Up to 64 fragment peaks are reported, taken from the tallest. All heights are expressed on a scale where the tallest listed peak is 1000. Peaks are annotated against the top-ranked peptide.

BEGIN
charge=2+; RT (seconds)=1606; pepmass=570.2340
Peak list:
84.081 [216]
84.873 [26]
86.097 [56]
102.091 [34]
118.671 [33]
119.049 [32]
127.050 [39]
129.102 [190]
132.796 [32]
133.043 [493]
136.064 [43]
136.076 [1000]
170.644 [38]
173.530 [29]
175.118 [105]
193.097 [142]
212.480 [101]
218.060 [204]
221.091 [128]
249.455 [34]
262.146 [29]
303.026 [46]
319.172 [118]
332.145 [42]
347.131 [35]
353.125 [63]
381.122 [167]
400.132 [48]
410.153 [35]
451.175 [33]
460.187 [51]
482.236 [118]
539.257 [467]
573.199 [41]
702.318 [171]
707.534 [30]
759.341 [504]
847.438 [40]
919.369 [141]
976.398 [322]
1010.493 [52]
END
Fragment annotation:
175.118 y1
319.172 y3
482.236 y4
539.257 y5
702.318 y6
759.341 y7
919.369 y8
460.187 y8 2+
976.398 y9
221.091 b2
381.122 b3
193.097 a2
353.125 a3
218.060 int GC(+57.02)
133.043 imm C(cam)
136.076 imm Y
Call: YGC(+57.02)GYGYGSR
Probability: 0.99
Mods: carbamidomethylation on C3
Molecular formula: C49H66N14O16S
Theoretical neutral mass: 1138.4502 Da
Precursor error: +2.9 ppm
Backbone bonds with an ion: 8 of 9
Observed mass: 1138.453 Da
Residues whose order the peaks leave open: G8-S9

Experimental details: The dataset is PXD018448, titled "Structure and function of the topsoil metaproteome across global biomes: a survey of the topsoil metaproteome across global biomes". One composite topsoil sample per location was analysed. Recorded for this sample: organism: soil microbial community; material: topsoil (0-10 cm, composite); extract: SDS boiling extraction, in-gel tryptic digest. For digestion, trypsin was used. Instrument: Q Exactive; fragmentation: HCD.